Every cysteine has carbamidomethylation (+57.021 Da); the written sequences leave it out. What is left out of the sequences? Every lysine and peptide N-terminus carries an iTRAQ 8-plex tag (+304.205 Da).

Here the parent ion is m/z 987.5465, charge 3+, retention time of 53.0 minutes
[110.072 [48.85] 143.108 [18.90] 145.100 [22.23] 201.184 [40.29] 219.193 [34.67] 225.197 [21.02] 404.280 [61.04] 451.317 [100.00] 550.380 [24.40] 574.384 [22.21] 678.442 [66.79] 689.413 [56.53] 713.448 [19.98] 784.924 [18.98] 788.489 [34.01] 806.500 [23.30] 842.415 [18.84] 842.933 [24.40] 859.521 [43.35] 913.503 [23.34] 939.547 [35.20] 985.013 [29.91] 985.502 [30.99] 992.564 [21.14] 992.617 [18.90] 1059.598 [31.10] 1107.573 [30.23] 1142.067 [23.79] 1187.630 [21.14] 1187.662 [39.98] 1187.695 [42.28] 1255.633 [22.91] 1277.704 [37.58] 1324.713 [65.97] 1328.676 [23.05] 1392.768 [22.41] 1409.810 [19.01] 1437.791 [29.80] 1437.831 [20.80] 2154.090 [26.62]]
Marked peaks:
451.32  y1 +K
550.38  y2 +V
678.44  y4 +GA
806.50  y5 +Q
1277.70  y9
404.28  b1 +V
574.38  b3 +GL
689.41  b4 +D
788.49  b5 +V
859.52  b6 +A
1059.60  b8 +EA
1187.66  b9 +Q
1324.71  b10 +H
1437.79  b11 +L
784.92  b12²⁺ +M
985.01  b16²⁺
1142.07  b18²⁺ +WQ
1255.63  b21²⁺ +GAV
1409.81  a11
110.07  Imm-H
Top candidate: VGLDVAEAQHLMDGLDWQGAVK 99%
Mods: only the fixed ones; Molecular formula: C117[13C]14H210N34[15N]2O39S; Theoretical neutral mass: 2959.5687 Da; Bond coverage: 16 of 21; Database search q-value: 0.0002; Protein: Dienelactone hydrolase domain-containing protein (Ahy_B03g067178, A0A445A5Z7); Location: 103-124; Protein's organism: Arachis hypogaea; Measured neutral mass: 2959.618 Da

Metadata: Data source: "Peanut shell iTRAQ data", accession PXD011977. The sample was taken from Arachis hypogaea. Sample details: run type: fraction series; material: shell; extract: high-pH reversed-phase peptide fraction; itraq channels: mixed treatment conditions. The digestion used trypsin. Run on TripleTOF 5600.